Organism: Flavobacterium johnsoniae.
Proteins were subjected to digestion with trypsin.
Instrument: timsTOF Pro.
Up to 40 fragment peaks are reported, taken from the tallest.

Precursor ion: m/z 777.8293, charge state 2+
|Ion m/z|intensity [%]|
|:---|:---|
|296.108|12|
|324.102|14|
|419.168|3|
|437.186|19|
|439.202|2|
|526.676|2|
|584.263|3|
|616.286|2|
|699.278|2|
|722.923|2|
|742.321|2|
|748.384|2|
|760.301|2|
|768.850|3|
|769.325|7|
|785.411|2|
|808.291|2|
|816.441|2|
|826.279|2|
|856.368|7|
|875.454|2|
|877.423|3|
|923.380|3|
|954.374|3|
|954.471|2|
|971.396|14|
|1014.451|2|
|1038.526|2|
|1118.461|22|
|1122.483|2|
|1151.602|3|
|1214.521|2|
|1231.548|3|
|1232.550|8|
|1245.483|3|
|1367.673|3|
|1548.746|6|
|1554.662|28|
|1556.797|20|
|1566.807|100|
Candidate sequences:
1) C[Carbamidomethyl]YLFDNSSEEYK: 99%
Mods: carbamidomethylation on C1
Precursor mass error: +6.2 ppm
Cleavages seen: 6 of 11
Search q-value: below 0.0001
Explained peaks: {"296.108": "a2", "324.102": "b2", "419.168": "b3-18", "437.186": "b3", "584.263": "b4", "616.286": "y10^2", "699.278": "b5", "742.321": "y6", "769.325": "precursor-17^2", "856.368": "y7", "954.374": "y8-17", "971.396": "y8", "1118.461": "y9", "1214.521": "y10-17", "1231.548": "y10", "1245.483": "b10"}